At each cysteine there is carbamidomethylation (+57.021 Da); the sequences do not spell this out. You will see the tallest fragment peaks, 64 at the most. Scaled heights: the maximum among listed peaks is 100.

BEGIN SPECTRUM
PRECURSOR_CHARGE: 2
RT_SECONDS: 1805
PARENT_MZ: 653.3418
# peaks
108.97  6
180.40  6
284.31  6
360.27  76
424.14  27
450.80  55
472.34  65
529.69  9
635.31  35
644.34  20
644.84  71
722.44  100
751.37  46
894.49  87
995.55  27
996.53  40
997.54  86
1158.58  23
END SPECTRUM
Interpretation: FYTGDSYIVLK
Chance of being right: 99%
Calculated mass: 1304.6653 Da
Matched intensity: 50%
Bonds covered: 5 of 10
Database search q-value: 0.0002
Measured neutral mass: 1304.669 Da
Fragment matches: 472.34 is y4 | 644.34 is p-18^2 | 644.84 is p-17^2 | 722.44 is y6 | 894.49 is y8 | 995.55 is y9 | 1158.58 is y10

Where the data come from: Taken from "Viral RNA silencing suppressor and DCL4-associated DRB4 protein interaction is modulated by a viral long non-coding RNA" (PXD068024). The sample was sourced from Nicotiana benthamiana. Agroinfiltrated leaves; biotin 200 µM for 6 h; RIPA lysis, desalting, streptavidin bead enrichment, on-bead trypsin digestion; nanoElute 2 with timsTOF Pro 2, DDA. Anti-Flag immunoprecipitation runs on Q Exactive Plus. Recorded for this sample: material: leaf; treatment: TurboID-EYFP-p14 (bait); extract: streptavidin enrichment of biotinylated proteins; dose: 200 µM biotin; time: 40 h post-infiltration plus 6 h biotin; method: timsTOF Pro 2, DDA. The protease used was trypsin.